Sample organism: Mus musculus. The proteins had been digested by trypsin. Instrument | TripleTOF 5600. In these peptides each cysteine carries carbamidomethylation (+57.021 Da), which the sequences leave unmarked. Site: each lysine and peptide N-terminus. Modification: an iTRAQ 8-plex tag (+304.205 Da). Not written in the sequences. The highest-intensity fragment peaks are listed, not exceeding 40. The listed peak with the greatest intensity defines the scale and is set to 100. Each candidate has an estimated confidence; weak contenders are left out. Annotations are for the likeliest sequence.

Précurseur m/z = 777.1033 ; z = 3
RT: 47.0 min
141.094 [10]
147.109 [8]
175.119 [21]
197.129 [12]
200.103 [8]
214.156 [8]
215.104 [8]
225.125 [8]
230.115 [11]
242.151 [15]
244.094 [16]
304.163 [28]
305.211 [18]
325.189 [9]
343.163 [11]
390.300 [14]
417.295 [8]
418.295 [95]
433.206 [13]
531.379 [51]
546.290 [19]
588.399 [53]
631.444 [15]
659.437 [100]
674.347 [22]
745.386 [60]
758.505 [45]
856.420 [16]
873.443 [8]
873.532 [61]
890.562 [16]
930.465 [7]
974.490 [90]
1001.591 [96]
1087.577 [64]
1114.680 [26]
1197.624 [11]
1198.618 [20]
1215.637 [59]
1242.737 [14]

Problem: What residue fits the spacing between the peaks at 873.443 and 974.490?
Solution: The gap equals 101.047 and corresponds to threonine (T), which has a residue mass of 101.048.

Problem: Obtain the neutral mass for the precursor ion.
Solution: Using (m/z − 1.00728) × 3, the mass is 2328.288 Da.

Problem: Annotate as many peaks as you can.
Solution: 175.12 y1, 200.10 int QA, 214.16 int QI-CO, 215.10 int VD, 230.12 int TQ, 242.15 int QI, 244.09 int DQ, 304.16 y2, 305.21 cleaved tag, 343.16 int VDQ, 390.30 a1, 418.30 b1, 433.21 y3, 531.38 b2, 546.29 y4, 588.40 b3, 631.44 a4, 659.44 b4, 674.35 y5, 745.39 y6, 758.51 b5, 856.42 y7-NH3, 873.44 y7, 873.53 b6, 974.49 y8, 1001.59 b7, 1087.58 y9, 1114.68 b8, 1197.62 y10-H2O, 1198.62 y10-NH3, 1215.64 y10, 1242.74 b9

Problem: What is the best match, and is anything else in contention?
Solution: IIGAVDQIQLTQAQLEER
Estimated confidence: 99%

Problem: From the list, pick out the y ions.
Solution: y1, y2, y3, y4, y5, y6, y7, y8, y9 and y10.